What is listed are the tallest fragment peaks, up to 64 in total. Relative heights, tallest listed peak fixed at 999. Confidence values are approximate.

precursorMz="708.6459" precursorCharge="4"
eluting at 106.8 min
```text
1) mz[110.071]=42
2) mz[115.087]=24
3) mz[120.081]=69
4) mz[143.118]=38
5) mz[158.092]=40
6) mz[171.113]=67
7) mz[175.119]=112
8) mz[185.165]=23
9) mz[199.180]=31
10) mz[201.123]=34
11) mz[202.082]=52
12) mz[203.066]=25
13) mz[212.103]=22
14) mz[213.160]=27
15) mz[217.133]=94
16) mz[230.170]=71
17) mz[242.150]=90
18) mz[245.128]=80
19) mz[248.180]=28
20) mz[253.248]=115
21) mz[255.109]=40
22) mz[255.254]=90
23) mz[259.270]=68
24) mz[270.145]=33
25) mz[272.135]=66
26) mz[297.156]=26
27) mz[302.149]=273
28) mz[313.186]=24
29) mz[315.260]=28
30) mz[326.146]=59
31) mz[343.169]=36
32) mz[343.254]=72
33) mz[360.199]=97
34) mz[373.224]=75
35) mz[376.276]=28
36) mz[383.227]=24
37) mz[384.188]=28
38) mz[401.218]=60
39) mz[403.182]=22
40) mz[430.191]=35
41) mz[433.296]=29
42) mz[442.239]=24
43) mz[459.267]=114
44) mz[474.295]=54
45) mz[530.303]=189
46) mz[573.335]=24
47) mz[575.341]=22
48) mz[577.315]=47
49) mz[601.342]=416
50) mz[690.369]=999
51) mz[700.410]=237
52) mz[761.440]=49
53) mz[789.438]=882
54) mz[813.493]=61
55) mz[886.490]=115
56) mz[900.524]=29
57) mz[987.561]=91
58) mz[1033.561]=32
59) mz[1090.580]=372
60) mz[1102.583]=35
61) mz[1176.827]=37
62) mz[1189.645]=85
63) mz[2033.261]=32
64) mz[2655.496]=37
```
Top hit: [+229.1629]-LMTDVPFGVLLSGGLDSSLVAAVANR (confidence 99%)
Molecular formula: C123[13C]4H212N31[15N]O38S
Calculated monoisotopic mass: 2830.5466 Da
Mass error: +2.8 ppm
Intensity explained: 84%
Bonds covered: 19 of 25
Protein: Asparagine synthetase [glutamine-hydrolyzing] (KIW84_052709, A0A9D5ACB3)
Location: 222-247
Precursor neutral mass: 2830.554 Da
Stretches of unproven order: L10-L15, A24-N25
Fragment ions: 120.081 imm(F); 143.118 int(GL-CO); 158.092 y1-NH3; 171.113 int(GL); 175.119 y1; 185.165 int(VL-CO); 201.123 int(LS); 202.082 int(SGG); 203.066 int(DS); 213.160 int(VL); 217.133 int(PF-CO); 230.170 cleaved tag; 242.150 int(VAA); 245.128 int(PF); 272.135 y2-NH3; 302.149 int(PFG); 313.186 int(AAVA); 315.260 a1; 343.169 y3-NH3; 343.254 b1; 360.199 y3; 401.218 int(VPFG); 403.182 int(LDSS); 442.239 y4-NH3; 459.267 y4; 474.295 b2; 530.303 y5; 575.341 b3; 601.342 y6; 690.369 b4; 700.410 y7; 761.440 a5; 789.438 b5; 813.493 y8; 886.490 b6; 900.524 y9; 987.561 y10; 1033.561 b7; 1090.580 b8; 1102.583 y11; 1189.645 b9

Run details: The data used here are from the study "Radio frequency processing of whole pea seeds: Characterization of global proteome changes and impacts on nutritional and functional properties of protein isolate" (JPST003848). Taxonomy: Lathyrus oleraceus subsp. oleraceus. Proteolysis was carried out with trypsin. Measurements were performed with Q Exactive as the instrument.